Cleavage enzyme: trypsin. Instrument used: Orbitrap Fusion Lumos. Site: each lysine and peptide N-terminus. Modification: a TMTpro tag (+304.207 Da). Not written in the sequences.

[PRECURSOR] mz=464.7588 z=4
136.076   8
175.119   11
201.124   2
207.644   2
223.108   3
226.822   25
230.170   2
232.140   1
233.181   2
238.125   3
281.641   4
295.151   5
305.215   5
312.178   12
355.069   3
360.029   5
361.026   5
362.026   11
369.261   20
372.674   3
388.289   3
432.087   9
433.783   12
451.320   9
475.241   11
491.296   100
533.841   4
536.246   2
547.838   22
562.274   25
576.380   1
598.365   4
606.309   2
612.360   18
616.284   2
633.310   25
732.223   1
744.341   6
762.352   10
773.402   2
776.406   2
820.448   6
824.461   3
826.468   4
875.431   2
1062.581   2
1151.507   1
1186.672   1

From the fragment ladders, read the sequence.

The precursor sits at m/z 464.7588 with charge 4+, so the neutral mass is 1855.006 Da.

Starting from water plus a proton (19.018), the y series reads from the C-terminus:
y1 175.119: +156.101 = R
y2 312.178: +137.059 = H
y3 475.241: +163.063 = Y
y4 562.274: +87.033 = S
y5 633.310: +71.036 = A
y6 762.352: +129.042 = E
y7 875.431: +113.079 = L/I
From: last y ion; to: whole peptide (MH+); difference: 980.58 = an unresolved gap

These singly charged ions give only part of the sequence: [980.58 Da]LEASYHR. L stands for leucine or isoleucine, which have the same mass.

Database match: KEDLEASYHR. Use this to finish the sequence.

980.58 = (tmtpro)-K(tmtpro)ED (calculated 980.579)
Whole peptide: calculated 1855.009 Da, measured 1855.006.

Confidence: 99%
Fragment annotation: b3(2+) 491.30, y4 562.27, y5 633.31, b4(2+) 547.84, b1(2+) 369.26, b5(2+) 612.36, b2(2+) 433.78, y2 312.18, y1 175.12, y3 475.24, y6 762.35, immonium Y 136.08, y6-H2O 744.34, intact tag 305.22, y2-NH3 295.15, y4(2+) 281.64, y6-H2O(2+) 372.67, y3(2+) 238.13, y7 875.43, y5-NH3 616.28